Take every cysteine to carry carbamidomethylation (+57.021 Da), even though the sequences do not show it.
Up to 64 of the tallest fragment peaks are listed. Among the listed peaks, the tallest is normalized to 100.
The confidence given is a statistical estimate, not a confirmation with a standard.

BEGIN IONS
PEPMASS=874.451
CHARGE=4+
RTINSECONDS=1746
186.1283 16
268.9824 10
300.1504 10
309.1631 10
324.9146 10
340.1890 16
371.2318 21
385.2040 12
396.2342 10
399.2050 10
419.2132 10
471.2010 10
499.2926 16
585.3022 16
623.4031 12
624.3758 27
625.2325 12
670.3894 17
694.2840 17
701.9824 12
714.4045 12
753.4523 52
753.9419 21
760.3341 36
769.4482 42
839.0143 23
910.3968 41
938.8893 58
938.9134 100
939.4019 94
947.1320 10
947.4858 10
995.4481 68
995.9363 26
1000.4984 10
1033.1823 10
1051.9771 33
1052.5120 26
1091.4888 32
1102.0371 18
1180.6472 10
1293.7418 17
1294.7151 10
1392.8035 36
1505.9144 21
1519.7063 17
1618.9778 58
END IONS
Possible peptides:
* LADVVSAIGKPELVIIGANDPEAMFLHTEECR (confidence 0.90)
PTMs: only the fixed ones | Elemental formula: C153H248N40O49S2 | Monoisotopic mass: 3493.7585 Da | Precursor neutral mass: 3493.775 Da | Order taken from the database: L1-D3, V4-A7, G9-E12, A18-D20, P21-M24, F25-H27, T28-R32
Annotation:
300.1504,b3
340.1890,internal PEL
694.2840,y5
753.4523,b15^2
760.3341,y12^2
769.4482,b8
910.3968,y15^2
938.8893,y16^2
947.1320,y25^3
995.4481,y17^2
1051.9771,y18^2
1091.4888,y8
1180.6472,b12
1293.7418,b13
1392.8035,b14
1505.9144,b15
1618.9778,b16

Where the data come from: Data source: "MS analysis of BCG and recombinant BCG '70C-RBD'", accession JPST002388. The sample: organism: Mycobacterium bovis BCG; medium: Sauton medium; extract: SDS-PAGE gel band, in-gel trypsin digest. Enzymatic digestion was performed using trypsin. MS used: TripleTOF 5600.